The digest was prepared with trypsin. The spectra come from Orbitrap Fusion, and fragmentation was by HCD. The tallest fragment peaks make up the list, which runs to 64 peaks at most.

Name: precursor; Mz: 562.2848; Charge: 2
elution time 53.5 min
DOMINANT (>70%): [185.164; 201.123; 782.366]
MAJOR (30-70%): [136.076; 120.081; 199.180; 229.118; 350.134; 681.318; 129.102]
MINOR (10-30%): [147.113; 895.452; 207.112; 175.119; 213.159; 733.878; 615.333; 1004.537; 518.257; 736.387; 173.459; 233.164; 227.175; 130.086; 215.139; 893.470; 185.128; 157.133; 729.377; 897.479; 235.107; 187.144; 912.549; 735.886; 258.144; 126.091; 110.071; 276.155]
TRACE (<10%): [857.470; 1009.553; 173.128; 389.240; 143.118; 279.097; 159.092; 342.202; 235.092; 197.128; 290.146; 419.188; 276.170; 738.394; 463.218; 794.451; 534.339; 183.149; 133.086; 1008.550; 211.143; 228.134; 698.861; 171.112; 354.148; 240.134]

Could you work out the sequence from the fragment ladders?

Taking the precursor at m/z 562.2848 with its charge of 2+, we get a neutral mass of 1122.555 Da.

From a start of water plus a proton (19.018), the y ions read from the C-terminal end:
y1 175.119: +156.101 = R
y2 290.146: +115.027 = D
y3 419.188: +129.042 = E
y4 518.257: +99.069 = V
y5 681.318: +163.061 = Y
y6 782.366: +101.048 = T
y7 895.452: +113.086 = L/I
The last y ion falls 228.11 short of MH+, which corresponds to tentatively D + L/I, or E + V, or M + P, order unknown

Start at 1.007 (a proton) and follow the b series from the N-terminus:
b2 229.118: +228.111 = tentatively D + L/I, or E + V, or M + P, order unknown
b3 342.202: +113.084 = L/I

Reading, N- to C-terminus: [228.111 Da]LTYVEDR (unresolved stretches are given as masses). Any L could be I.

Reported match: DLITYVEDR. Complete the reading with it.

DL weighs 228.111, for the gap of 228.111.
Whole peptide: calculated 1122.556 Da, measured 1122.555.

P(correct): 99%
Fragment annotation: 136.08 Imm-Y | 175.12 y1 | 201.12 a2 | 229.12 b2 | 290.15 y2 | 342.20 b3 | 419.19 y3 | 518.26 y4 | 681.32 y5 | 782.37 y6 | 895.45 y7